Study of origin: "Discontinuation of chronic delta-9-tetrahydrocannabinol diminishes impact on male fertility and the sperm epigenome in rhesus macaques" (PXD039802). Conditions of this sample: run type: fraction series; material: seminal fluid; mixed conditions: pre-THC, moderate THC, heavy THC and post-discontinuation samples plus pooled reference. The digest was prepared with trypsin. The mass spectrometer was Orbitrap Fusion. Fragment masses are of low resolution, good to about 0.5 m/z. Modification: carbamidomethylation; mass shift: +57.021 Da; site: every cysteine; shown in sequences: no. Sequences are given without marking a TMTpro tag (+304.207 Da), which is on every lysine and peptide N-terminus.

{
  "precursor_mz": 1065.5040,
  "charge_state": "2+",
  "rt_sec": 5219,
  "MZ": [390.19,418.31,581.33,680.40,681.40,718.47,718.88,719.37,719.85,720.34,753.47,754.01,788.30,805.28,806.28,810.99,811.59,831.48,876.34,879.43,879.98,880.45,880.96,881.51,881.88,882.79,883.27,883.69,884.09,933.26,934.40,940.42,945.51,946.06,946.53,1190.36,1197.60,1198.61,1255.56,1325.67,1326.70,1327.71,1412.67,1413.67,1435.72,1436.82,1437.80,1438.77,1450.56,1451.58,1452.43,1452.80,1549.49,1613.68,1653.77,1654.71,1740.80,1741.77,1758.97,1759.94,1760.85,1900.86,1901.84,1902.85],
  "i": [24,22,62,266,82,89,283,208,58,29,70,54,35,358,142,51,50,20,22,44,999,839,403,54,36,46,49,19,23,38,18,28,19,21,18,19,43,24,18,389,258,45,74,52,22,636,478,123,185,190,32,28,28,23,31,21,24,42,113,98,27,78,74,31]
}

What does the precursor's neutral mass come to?
It is 2128.993 Da, since (m/z − 1.00728) × 2 gives that value.

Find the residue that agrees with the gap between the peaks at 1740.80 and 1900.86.
The observed gap, 160.06, agrees with the residue mass of cysteine (C) with carbamidomethylation, 160.03.

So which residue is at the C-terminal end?
The residue is asparagine (N).

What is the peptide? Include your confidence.
LYVPYEQGAPCASCPN
P(correct): 0.99

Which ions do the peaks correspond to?
418.31 is b1, 581.33 is b2, 680.40 is b3, 681.40 is b3 isotope, 788.30 is y7-NH3, 805.28 is y7, 806.28 is y7 isotope, 876.34 is y8, 933.26 is y9, 934.40 is y9 isotope, 940.42 is b5, 1190.36 is y11, 1197.60 is b7, 1198.61 is b7 isotope, 1325.67 is b9, 1326.70 is b9 isotope, 1450.56 is y13, 1451.58 is y13 isotope, 1549.49 is y14, 1653.77 is b12, 1654.71 is b12 isotope, 1740.80 is b13, 1900.86 is b14, 1901.84 is b14 isotope

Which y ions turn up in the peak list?
y7, y8, y9, y11, y13 and y14.

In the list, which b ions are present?
b1, b2, b3, b5, b7, b9, b12, b13 and b14.

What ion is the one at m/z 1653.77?
m/z 1653.77 is identified as b12, representing the first 12 residues (LYVPYEQGAPCA), charge 1+.